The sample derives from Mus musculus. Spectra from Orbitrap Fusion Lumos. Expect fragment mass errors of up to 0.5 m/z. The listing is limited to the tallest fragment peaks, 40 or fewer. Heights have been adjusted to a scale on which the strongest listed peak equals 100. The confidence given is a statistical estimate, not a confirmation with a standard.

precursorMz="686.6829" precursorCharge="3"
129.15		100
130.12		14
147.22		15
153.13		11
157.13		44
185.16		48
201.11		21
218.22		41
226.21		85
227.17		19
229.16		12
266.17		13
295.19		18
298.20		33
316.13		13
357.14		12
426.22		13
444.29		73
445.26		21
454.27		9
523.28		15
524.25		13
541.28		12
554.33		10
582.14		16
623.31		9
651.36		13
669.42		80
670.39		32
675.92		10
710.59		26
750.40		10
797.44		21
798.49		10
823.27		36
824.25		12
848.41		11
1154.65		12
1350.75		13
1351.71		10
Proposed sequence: SPMPKS(ph)PVEEVKPKPEAK
Assignment confidence: 0.90
Modifications: phosphorylation on S6
Chemical formula: C88H149N22O30PS
Mass error: +0.0 ppm
Explained intensity: 74%
Cleavages seen: 10 of 17
Ion assignments:
129.15		100 "y1-H2O"
130.12		14 "n/a"
147.22		15 "y1"
153.13		11 "n/a"
157.13		44 "a2"
185.16		48 "b2"
201.11		21 "y2-NH3"
218.22		41 "y2"
226.21		85 "n/a"
227.17		19 "n/a"
229.16		12 "n/a"
266.17		13 "n/a"
295.19		18 "n/a"
298.20		33 "b3-H2O"
316.13		13 "b3"
357.14		12 "n/a"
426.22		13 "y4-H2O"
444.29		73 "y4"
445.26		21 "y4 isotope"
454.27		9 "n/a"
523.28		15 "b5-H2O"
524.25		13 "n/a"
541.28		12 "b5"
554.33		10 "y5-H2O"
582.14		16 "n/a"
623.31		9 "n/a"
651.36		13 "y6-H2O"
669.42		80 "y6"
670.39		32 "y6 isotope"
675.92		10 "y12²⁺"
710.59		26 "y13-H3PO4²⁺"
750.40		10 "y13-H2O²⁺"
797.44		21 "y7"
798.49		10 "y7 isotope"
823.27		36 "y14²⁺ or y15-H3PO4²⁺"
824.25		12 "n/a"
848.41		11 "n/a"
1154.65		12 "y10"
1350.75		13 "y12"
1351.71		10 "y12 isotope"